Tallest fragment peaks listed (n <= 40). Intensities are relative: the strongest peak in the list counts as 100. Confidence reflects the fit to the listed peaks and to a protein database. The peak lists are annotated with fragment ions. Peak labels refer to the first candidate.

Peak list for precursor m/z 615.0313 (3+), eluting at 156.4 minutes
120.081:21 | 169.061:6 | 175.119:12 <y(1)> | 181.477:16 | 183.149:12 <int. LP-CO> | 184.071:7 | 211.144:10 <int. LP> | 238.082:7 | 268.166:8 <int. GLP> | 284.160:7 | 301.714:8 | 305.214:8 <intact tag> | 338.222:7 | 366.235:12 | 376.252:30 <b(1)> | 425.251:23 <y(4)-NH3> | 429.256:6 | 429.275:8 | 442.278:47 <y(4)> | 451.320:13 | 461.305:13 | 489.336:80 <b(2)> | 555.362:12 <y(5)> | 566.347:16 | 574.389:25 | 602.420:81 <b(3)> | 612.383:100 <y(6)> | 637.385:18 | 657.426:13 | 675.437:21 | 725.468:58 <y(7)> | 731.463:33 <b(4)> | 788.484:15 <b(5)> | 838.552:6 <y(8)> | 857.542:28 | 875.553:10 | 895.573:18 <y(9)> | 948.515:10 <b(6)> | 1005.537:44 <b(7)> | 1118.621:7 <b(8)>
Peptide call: [+304.2071]-ALLEGC[+57.0215]GLLGLPLGR (confidence 0.99)
PTMs: a TMTpro tag on the N-terminus and carbamidomethylation on C6; Elemental formula: C76[13C]7H144N20[15N]2O22S; Precursor error: -0.1 ppm; Bond coverage: 12 of 14; Organism: Mus musculus; Measured neutral mass: 1842.072 Da; Residues the ladder does not order: P12-G14

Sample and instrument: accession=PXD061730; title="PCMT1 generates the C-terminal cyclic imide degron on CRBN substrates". Species in the dataset: Homo sapiens and Mus musculus. Recorded for this sample: run type: fraction series; material: hippocampus; tmt channels: wild type and Crbn knockout mice (4 each); fraction: 10. Digestion: trypsin. Measured on Orbitrap Eclipse (HCD).